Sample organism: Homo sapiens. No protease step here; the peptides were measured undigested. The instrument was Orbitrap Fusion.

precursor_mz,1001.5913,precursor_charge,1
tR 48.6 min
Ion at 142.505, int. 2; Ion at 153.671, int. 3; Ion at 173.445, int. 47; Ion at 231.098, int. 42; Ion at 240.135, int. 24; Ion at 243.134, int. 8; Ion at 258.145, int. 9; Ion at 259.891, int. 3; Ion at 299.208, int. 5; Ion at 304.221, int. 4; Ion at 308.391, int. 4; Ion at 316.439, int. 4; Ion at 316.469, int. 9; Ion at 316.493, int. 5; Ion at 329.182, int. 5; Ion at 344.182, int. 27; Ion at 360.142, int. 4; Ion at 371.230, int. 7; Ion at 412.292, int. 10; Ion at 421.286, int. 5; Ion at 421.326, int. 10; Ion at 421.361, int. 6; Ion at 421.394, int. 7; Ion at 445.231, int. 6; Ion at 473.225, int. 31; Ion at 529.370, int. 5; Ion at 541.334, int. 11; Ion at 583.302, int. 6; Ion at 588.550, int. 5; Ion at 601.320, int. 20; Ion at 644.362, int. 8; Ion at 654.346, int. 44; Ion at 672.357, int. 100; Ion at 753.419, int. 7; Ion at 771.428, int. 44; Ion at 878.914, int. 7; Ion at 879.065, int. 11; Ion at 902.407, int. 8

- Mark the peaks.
  b2 = 231.098, int. EK-H2O = 240.135, int. EL = 243.134, int. EK = 258.145, int. KAV = 299.208, int. EKA = 329.182, b3 = 344.182, int. LEK = 371.230, int. KAVI = 412.292, a4 = 445.231, b4 = 473.225, y5 = 529.370, b5 = 601.320, a6 = 644.362, b6-H2O = 654.346, b6 = 672.357, b7-H2O = 753.419, b7 = 771.428

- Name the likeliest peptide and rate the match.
    TELEKAVIV	very high, 99%

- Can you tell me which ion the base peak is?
  The peak at m/z 672.357 is the ion b6, which here means the first 6 residues (TELEKA), charge 1+.

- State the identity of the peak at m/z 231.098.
  The ion b2 accounts for m/z 231.098: the first 2 residues (TE), charge 1+.